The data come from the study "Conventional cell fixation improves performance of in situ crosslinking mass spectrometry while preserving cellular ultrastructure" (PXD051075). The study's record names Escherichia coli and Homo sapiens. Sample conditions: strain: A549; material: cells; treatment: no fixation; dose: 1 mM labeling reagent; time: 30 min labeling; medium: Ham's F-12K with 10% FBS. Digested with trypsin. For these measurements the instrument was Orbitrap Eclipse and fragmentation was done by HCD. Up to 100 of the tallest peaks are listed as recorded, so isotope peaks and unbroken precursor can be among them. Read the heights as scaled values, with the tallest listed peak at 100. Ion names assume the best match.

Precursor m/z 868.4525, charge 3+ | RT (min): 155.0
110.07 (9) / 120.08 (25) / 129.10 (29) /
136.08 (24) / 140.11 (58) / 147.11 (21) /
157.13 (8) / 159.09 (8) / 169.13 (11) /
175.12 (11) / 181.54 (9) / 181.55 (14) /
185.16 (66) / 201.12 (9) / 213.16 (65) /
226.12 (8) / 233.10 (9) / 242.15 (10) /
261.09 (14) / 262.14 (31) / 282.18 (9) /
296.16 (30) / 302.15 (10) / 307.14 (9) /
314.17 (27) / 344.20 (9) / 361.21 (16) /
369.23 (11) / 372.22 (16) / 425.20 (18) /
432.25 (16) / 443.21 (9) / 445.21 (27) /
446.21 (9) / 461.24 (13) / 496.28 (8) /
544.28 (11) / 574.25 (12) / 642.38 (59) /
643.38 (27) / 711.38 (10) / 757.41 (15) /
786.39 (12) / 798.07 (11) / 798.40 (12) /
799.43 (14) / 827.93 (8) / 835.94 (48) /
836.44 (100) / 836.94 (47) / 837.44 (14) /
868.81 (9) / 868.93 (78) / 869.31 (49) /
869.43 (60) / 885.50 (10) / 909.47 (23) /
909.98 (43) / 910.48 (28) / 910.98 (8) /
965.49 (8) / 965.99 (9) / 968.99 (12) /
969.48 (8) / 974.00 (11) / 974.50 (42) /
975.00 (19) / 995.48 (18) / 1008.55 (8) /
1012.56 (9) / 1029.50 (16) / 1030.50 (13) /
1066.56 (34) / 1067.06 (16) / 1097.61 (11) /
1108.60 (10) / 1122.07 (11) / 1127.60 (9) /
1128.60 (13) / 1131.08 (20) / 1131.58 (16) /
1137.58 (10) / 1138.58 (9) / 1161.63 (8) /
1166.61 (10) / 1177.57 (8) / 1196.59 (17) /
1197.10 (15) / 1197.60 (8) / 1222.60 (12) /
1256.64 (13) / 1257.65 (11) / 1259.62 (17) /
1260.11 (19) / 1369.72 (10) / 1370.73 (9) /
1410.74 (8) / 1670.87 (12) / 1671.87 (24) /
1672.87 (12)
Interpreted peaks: 147.11: y1; 262.14: y2; 361.21: y3; 432.25: y4; 642.38: y6; 757.41: y7; 885.50: y8; 1127.60: y10; 1256.64: y11; 1369.72: y12; 1670.87: y15; 835.94: y15 2+; 909.47: y16 2+; 974.00: y17 2+; 213.16: b2; 344.20: b3; 786.39: b6; 544.28: b9 2+; 1122.07: b19 2+; 129.10: y1-H2O; 965.49: y17-NH3 2+; 185.16: a2; 282.18: int PLA; 302.15: int FPG; 425.20: int EK[+56.0262]E-H2O; 443.21: int EK[+56.0262]E; 445.21: int MEK[+56.0262]; 461.24: int K[+56.0262]EF; 496.28: int PLAVD; 574.25: int MEK[+56.0262]E; 120.08: imm(F); 446.21: int MEK[+56.0262] 13C; 643.38: y6 13C; 909.98: y16 2+ 13C; 910.48: y16 2+ 13C2; 910.98: y16 2+ 13C3; 965.99: y17-NH3 2+ 13C; 1128.60: y10 13C; 1257.65: y11 13C; 1370.73: y12 13C
Interpretation: VLMEK[+56.0262]EFPGFLENQKDPLAVDK
P(correct): 90%
Formula: C119H187N27O36S
Theoretical neutral mass: 2602.3353 Da
Intensity explained: 41%
Bond coverage: 16 of 21
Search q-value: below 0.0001
Measured neutral mass: 2602.336 Da
Order not shown by the fragments: V1-L2, E4-K5, P8-G9, N13-Q14, P17-L18